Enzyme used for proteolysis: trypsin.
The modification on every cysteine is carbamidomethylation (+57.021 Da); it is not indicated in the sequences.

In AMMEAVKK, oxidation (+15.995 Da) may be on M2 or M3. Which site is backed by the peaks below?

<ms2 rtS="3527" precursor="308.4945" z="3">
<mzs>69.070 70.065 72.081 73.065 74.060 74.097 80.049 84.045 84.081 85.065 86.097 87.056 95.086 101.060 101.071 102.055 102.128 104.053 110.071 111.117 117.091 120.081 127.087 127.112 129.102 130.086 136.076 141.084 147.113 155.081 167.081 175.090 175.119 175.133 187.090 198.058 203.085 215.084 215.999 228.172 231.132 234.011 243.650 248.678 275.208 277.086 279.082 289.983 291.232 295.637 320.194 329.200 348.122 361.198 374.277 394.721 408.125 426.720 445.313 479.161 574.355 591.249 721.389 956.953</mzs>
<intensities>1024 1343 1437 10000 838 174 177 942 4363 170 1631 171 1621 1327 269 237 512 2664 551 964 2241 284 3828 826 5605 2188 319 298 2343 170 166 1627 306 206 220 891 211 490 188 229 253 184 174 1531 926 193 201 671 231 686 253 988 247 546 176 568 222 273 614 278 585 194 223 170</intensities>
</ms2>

It sits on M3: AMM(+15.99)EAVKK. Supporting ion data: b(2) at 203.085, y(6)(2+) at 361.198 and y(6) at 721.389. Fit: M3, not M2.

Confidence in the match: 99%
Ions assigned: imm. V 72.081, y(1)(2+) 74.060, imm. E-H2O 84.045, imm. K-NH3 84.081, imm. E 102.055, imm. M 104.053, y(1)-H2O 129.102, y(1)-NH3 130.086, y(1) 147.113, a(2) 175.090, b(2) 203.085, y(2) 275.208, y(6)-CH4SO(2+) 329.200, M(+15.99)EA internal 348.122, y(6)(2+) 361.198, y(3) 374.277, y(7)-CH4SO(2+) 394.721, MM(+15.99)E internal 408.125, y(7)(2+) 426.720, y(4) 445.313, b(4) 479.161, y(5) 574.355, y(6) 721.389